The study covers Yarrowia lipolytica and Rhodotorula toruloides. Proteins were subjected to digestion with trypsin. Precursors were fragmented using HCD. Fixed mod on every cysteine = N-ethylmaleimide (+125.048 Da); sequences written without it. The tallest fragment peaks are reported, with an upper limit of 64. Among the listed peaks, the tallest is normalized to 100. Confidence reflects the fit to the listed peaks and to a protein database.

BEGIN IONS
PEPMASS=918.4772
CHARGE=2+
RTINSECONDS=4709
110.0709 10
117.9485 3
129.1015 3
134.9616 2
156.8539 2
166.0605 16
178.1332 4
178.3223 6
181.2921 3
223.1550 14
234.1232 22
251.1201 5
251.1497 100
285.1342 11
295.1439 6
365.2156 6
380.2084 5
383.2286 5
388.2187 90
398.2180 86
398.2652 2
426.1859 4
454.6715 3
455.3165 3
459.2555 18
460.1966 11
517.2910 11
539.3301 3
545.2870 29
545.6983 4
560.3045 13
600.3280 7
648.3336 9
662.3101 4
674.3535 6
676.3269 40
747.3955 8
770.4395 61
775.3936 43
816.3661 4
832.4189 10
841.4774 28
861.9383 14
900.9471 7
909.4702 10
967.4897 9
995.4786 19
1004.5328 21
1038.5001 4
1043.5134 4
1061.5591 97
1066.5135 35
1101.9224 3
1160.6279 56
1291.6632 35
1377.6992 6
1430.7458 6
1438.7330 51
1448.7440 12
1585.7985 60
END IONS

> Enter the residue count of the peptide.
It has 17 residues.

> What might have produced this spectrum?
LHFFMVGYAPLTAPGSK (99%)

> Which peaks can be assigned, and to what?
{"388.2187": "y(4)+", "459.2555": "y(5)+", "560.3045": "y(6)+", "770.4395": "y(8)+", "841.4774": "y(9)+", "1004.5328": "y(10)+", "1061.5591": "y(11)+", "1160.6279": "y(12)+", "1291.6632": "y(13)+", "1438.7330": "y(14)+", "1585.7985": "y(15)+", "861.9383": "y(16)++", "251.1497": "b(2)+", "398.2180": "b(3)+", "545.2870": "b(4)+", "676.3269": "b(5)+", "775.3936": "b(6)+", "832.4189": "b(7)+", "995.4786": "b(8)+", "1066.5135": "b(9)+", "1377.6992": "b(12)+", "1448.7440": "b(13)+", "129.1015": "y(1)-H2O+", "380.2084": "b(3)-H2O+", "223.1550": "a(2)+", "517.2910": "a(4)+", "648.3336": "a(5)+", "747.3955": "a(6)+", "967.4897": "a(8)+", "909.4702": "precursor-H2O++", "285.1342": "int HF", "295.1439": "int FF", "383.2286": "int APLT", "426.1859": "int FFM", "110.0709": "imm. H"}